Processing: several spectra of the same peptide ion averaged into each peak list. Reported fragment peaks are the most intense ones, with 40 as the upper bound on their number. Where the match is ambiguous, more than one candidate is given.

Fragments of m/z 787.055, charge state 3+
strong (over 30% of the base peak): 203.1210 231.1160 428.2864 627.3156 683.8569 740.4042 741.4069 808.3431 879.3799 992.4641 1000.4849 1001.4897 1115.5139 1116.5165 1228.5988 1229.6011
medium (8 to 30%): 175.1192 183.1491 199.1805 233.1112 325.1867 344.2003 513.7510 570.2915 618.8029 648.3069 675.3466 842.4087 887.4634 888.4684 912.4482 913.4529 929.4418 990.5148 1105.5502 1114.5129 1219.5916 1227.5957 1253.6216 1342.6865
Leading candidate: RKEQGNESPLN[Deamidated]IIAC[Carbamidomethyl]ENMVR
Reliability: near certain, 98%
Competing matches: nothing close
Modifications: deamidation on N11 and carbamidomethylation on C15
Theoretical neutral mass: 2358.1420 Da
Source protein: Mannitol-1-phosphate 5-dehydrogenase (mtlD, P09424)
Location: 106-125
Ions assigned: 879.3799 y(7) | 992.4641 y(8) | 203.1210 y(3)^2 | 808.3431 y(6) | 929.4418 b(8) | 1105.5502 y(9) | 648.3069 y(5) | 175.1192 y(1) | 618.8029 b(11)-H2O^2 | 570.2915 b(10)^2 | 513.7510 b(9)^2 | 842.4087 b(7) | 675.3466 b(12)-H2O^2

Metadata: The biological material was derived from Escherichia coli. Method used for fragmentation: HCD.